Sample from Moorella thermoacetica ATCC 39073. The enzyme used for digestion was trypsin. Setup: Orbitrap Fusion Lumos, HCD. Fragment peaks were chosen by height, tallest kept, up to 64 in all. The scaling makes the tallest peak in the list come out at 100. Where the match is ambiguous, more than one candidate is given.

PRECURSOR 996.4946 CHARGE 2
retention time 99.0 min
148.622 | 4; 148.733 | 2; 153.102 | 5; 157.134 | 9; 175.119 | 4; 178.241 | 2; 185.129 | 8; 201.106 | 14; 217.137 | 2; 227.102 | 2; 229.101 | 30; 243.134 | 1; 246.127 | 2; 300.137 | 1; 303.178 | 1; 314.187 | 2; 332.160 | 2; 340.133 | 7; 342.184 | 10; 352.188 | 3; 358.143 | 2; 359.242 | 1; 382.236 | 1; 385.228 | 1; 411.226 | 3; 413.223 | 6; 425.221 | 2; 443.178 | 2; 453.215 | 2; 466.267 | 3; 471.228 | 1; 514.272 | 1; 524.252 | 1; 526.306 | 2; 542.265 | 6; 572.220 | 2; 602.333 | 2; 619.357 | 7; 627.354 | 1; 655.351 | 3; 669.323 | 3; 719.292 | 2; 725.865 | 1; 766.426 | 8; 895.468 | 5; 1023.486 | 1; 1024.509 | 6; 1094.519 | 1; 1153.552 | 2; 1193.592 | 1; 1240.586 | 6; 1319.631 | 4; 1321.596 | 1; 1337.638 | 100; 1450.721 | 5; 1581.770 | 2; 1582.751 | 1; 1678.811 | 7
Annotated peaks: 175.119 is y1 | 359.242 is y3 | 619.357 is y5 | 766.426 is y6 | 895.468 is y7 | 1024.509 is y8 | 1153.552 is y9 | 1240.586 is y10 | 1337.638 is y11 | 669.323 is y11++ | 1450.721 is y12 | 725.865 is y12++ | 1581.770 is y13 | 1678.811 is y14 | 185.129 is b2 | 411.226 is b4 | 542.265 is b5 | 655.351 is b6 | 602.333 is y5-NH3 | 1319.631 is y11-H2O | 524.252 is b5-H2O | 157.134 is a2 | 514.272 is a5 | 627.354 is a6 | 201.106 is int PM-CO | 227.102 is int EP | 229.101 is int PM | 243.134 is int LE | 332.160 is int PYA | 340.133 is int EPM-H2O | 342.184 is int PMI | 358.143 is int EPM | 443.178 is int PSEE | 471.228 is int LEPM | 572.220 is int PSEEE | 719.292 is int PSEEEF
Putative IDs:
* ALEPMIPSEEEFPYAIR (very strong, 99%)
Mods: none; Theoretical neutral mass: 1990.9710 Da; Mass error: +1.8 ppm; Measured neutral mass: 1990.975 Da; Residues the ladder does not order: A1-L2, P13-Y14, A15-I16